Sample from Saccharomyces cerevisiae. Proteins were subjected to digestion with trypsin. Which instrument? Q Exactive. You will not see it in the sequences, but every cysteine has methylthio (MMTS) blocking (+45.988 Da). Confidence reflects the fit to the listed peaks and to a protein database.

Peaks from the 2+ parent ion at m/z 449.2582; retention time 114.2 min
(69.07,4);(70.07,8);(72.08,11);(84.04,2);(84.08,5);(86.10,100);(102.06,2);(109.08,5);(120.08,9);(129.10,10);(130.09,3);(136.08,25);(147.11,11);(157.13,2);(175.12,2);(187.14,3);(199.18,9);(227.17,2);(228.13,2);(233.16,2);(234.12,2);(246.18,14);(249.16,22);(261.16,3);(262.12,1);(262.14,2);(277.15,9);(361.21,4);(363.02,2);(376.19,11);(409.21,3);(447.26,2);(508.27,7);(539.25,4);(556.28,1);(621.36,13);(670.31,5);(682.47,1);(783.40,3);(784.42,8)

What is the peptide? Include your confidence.
1. IYLFDVK	confident, 99%

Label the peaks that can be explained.
72.08 -> imm. V | 84.08 -> imm. K-17 | 86.10 -> imm. L/I | 120.08 -> imm. F | 129.10 -> y1-18 | 130.09 -> y1-17 | 136.08 -> imm. Y | 147.11 -> y1 | 233.16 -> internal-LF-28 | 246.18 -> y2 | 249.16 -> a2 | 261.16 -> internal-LF | 277.15 -> b2 | 361.21 -> y3 | 376.19 -> internal-LFD | 508.27 -> y4 | 539.25 -> internal-YLFD | 621.36 -> y5 | 784.42 -> y6

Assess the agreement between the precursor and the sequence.
Theoretical m/z 449.2577; mass error +1.2 ppm.